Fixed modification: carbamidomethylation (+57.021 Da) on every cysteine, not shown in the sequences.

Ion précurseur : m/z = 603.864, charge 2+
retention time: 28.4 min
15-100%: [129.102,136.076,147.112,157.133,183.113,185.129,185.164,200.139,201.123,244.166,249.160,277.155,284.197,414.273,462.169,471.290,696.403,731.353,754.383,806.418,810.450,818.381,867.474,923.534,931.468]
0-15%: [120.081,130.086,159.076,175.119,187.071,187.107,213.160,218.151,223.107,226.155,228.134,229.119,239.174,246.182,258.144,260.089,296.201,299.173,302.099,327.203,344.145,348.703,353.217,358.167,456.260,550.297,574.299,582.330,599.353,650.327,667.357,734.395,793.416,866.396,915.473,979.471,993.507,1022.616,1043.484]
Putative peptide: LAVLNPQGPVAK (0.99)
Elemental formula: C55H95N15O15; Bonds covered: 9 of 11; Neutral mass: 1205.713 Da; Stretches of unproven order: L1-A2, P9-V10
What each peak is: y1-H2O (129.102) | y1-NH3 (130.086) | y1 (147.112) | a2 (157.133) | b2 (185.129) | y2-H2O (200.139) | y2-NH3 (201.123) | y2 (218.151) | b3 (284.197) | internal VLN (327.203) | y7(2+) (348.703) | y4 (414.273) | y5 (471.290) | internal PQGPVA (550.297) | y6-NH3 (582.330) | y6 (599.353) | y7 (696.403) | y8-NH3 (793.416) | y8 (810.450) | y9 (923.534) | y10 (1022.616)

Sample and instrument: Digestion enzyme: trypsin. MS2 spectra: HCD, acquired on Q Exactive HF.